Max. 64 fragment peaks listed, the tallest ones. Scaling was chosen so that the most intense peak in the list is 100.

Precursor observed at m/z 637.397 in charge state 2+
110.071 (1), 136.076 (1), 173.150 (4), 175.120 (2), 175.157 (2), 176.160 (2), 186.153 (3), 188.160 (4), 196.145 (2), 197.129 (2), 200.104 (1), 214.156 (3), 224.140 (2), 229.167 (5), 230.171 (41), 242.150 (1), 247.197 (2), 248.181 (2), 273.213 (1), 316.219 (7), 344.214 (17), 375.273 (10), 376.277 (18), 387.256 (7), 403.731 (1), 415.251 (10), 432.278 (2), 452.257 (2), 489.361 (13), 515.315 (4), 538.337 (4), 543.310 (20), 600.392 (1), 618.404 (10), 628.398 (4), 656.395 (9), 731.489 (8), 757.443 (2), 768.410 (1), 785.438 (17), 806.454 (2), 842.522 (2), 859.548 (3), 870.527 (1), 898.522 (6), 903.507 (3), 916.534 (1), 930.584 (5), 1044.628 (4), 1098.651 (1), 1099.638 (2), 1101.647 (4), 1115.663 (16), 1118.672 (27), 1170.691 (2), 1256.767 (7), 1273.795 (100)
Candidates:
1) (+229.16)-NAQLELK(+229.16)	almost certain
Modified residues: a TMT 6/10/11-plex tag on the N-terminus and a TMT 6/10/11-plex tag on K7 | Formula: C51[13C]8H102N12[15N]2O16 | Monoisotopic mass: 1272.7807 Da | Bonds covered: 6 of 6 | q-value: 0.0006 | From protein: DnaJ homolog subfamily C member 7 (DNAJC7, Q99615) | Taxon: Homo sapiens | Residues the ladder does not order: none
Fragment matches:
tag ion	230.171
a1	316.219
b1	344.214
y1	376.277
a2	387.256
b2	415.251
y2	489.361
a3	515.315
b3	543.310
y3-H2O	600.392
y3	618.404
p-H2O 2+	628.398
b4	656.395
y4	731.489
a5	757.443
b5-NH3	768.410
b5	785.438
y5-NH3	842.522
y5	859.548
a6	870.527
b6	898.522
y6	930.584
p	1273.795

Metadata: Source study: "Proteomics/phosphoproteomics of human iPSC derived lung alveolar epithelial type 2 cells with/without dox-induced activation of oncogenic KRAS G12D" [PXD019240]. The analysed material came from Homo sapiens. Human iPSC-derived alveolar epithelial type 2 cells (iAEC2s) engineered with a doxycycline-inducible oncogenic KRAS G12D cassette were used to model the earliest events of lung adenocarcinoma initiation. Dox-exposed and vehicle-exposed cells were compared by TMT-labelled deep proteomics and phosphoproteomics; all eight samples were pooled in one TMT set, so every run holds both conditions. The sample: strain: iPSC line with NKX2-1 GFP and SFTPC tdTomato reporters; material: iPSC-derived alveolar epithelial type 2 cells; genotype: doxycycline-inducible KRAS G12D in AAVS1; extract: whole proteome; tmt mix: doxycycline vs vehicle. The digest was prepared with trypsin. Which instrument? Q Exactive HF-X. Fragment peaks have been charge-reduced to 1+ wherever their charge could be determined.